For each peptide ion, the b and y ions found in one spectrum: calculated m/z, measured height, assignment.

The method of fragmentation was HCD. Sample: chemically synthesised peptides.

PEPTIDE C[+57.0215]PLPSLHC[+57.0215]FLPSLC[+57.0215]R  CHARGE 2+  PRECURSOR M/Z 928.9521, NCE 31
	175.119   12 y1
	258.091   17 b2
	335.150   4 y2
	371.175   100 b3
	468.228   3 b4
	595.284   18 y9++
	632.318   54 y5
	668.344   6 b6
	695.342   4 y11++
	743.868   89 y12++
	745.403   13 y6
	800.410   21 y13++
	805.403   4 b7
	848.937   8 y14++
	892.471   18 y7
	965.433   3 b8
	1052.502   34 y8
	1112.502   3 b9
	1189.561   42 y9
	1225.586   15 b10
	1302.645   4 y10
	1389.677   3 y11
	1486.729   67 y12
	1599.813   8 y13

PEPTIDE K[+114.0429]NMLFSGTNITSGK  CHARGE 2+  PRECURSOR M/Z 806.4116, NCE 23
	147.113   4 y1
	204.134   11 y2
	291.166   21 y3
	357.188   28 b2
	392.214   26 y4
	488.229   36 b3
	505.298   4 y5
	601.313   44 b4
	619.341   12 y6
	720.389   7 y7
	748.381   36 b5
	777.410   27 y8
	835.413   16 b6
	864.442   77 y9
	892.435   4 b7
	993.482   8 b8
	1011.511   100 y10
	1124.595   58 y11
	1220.609   19 b10
	1255.635   50 y12
	1321.657   10 b11
	1369.678   14 y13

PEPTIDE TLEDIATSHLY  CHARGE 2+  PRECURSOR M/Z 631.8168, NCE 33
	182.081   5 y1
	215.139   100 b2
	295.165   5 y2
	344.182   12 b3
	432.224   37 y3
	459.209   32 b4
	519.256   23 y4
	572.293   3 b5
	620.304   27 y5
	643.330   1 b6
	691.341   49 y6
	804.425   18 y7
	919.452   29 y8
	968.468   1 b9
	1048.495   51 y9
	1161.579   2 y10

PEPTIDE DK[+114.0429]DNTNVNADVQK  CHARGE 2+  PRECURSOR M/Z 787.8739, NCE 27
	147.113   31 y1
	275.171   38 y2
	358.172   48 b2
	374.240   33 y3
	473.199   34 b3
	489.267   49 y4
	560.304   26 y5
	674.347   97 y6
	688.290   14 b5
	730.360   32 y12++
	773.415   43 y7
	887.458   73 y8
	901.401   30 b7
	988.506   34 y9
	1086.481   14 b9
	1102.549   64 y10
	1201.508   20 b10
	1217.576   100 y11
	1300.576   21 b11

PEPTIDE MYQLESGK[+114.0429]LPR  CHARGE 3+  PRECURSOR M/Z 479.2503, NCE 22
	272.172   34 y2
	295.111   25 b2
	314.200   6 y4++
	342.711   11 y5++
	385.256   25 y3
	386.227   23 y6++
	423.170   19 b3
	450.749   9 y7++
	507.291   35 y8++
	536.254   7 b4
	571.320   71 y9++
	627.394   6 y4
	652.852   100 y10++
	665.296   9 b5
	684.415   11 y5
	771.447   32 y6
	900.490   18 y7
	1013.574   16 y8

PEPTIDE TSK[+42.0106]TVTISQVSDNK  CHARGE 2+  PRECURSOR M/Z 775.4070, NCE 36
	147.113   19 y1
	189.087   5 b2
	261.156   94 y2
	359.193   42 b3
	376.183   41 y3
	460.240   21 b4
	463.215   100 y4
	562.283   44 y5
	690.342   16 y6
	777.374   86 y7
	890.458   37 y8
	991.505   96 y9
	1090.574   42 y10
	1174.631   8 b11
	1191.622   41 y11

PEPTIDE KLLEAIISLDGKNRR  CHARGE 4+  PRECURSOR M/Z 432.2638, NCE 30
	175.119   3 y1
	315.693   26 y5++
	315.846   2 y8+++
	353.540   4 y9+++
	355.270   2 b3
	373.207   7 y6++
	429.749   12 y7++
	473.265   100 y8++
	484.313   4 b4
	529.807   71 y9++
	555.350   27 b5
	586.349   4 y10++
	621.867   1 y11++
	668.434   22 b6
	686.389   1 y12++

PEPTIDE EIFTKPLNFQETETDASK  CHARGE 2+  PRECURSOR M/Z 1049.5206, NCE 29
	147.113   3 y1
	234.145   10 y2
	243.134   20 b2
	305.182   10 y3
	390.202   17 b3
	420.209   5 y4
	491.250   14 b4
	521.257   8 y5
	619.345   4 b5
	650.299   5 y6
	716.398   1 b6
	740.352   7 y13++
	751.347   9 y7
	804.399   11 y14++
	829.482   3 b7
	854.923   9 y15++
	880.389   6 y8
	928.457   13 y16++
	943.525   1 b8
	976.468   1 b17++
	984.999   2 y17++
	1008.448   6 y9
	1090.593   2 b9
	1155.516   8 y10
	1218.652   2 b10
	1269.559   8 y11
	1347.694   2 b11
	1382.643   4 y12
	1479.696   100 y13
	1577.785   1 b13
	1607.791   7 y14
	1708.839   3 y15
	1793.859   2 b15
	1855.907   2 y16

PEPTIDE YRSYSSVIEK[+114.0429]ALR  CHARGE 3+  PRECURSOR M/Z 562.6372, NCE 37
	175.119   24 y1
	288.203   12 y2
	301.193   2 y4++
	320.172   2 b2
	359.240   28 y3
	365.714   2 y5++
	407.204   2 b3
	422.256   4 y6++
	570.267   8 b4
	601.378   48 y4
	657.299   11 b5
	730.421   100 y5
	744.331   66 b6
	843.400   36 b7
	843.505   42 y6
	942.573   4 y7
	956.484   9 b8
	1029.605   1 y8
	1085.526   6 b9

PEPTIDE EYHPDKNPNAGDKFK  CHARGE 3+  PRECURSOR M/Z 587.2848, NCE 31
	147.113   6 y1
	294.181   3 y2
	333.184   1 y6++
	430.172   31 b3
	495.754   10 y9++
	559.801   13 y10++
	617.315   5 y11++
	665.841   100 y12++
	734.371   13 y13++
	770.347   2 b6
	779.405   8 y7
	990.500   23 y9
	1118.595   1 y10
	1233.622   1 y11

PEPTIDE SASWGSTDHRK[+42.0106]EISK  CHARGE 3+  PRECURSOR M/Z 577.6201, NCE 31
	147.113   3 y1
	159.076   22 b2
	234.145   6 y2
	347.229   3 y3
	470.272   24 y7++
	578.309   5 y9++
	621.826   12 y10++
	650.336   100 y11++
	743.376   44 y12++
	786.892   81 y13++
	802.478   2 y6
	822.410   4 y14++
	939.537   5 y7
	1299.665   2 y11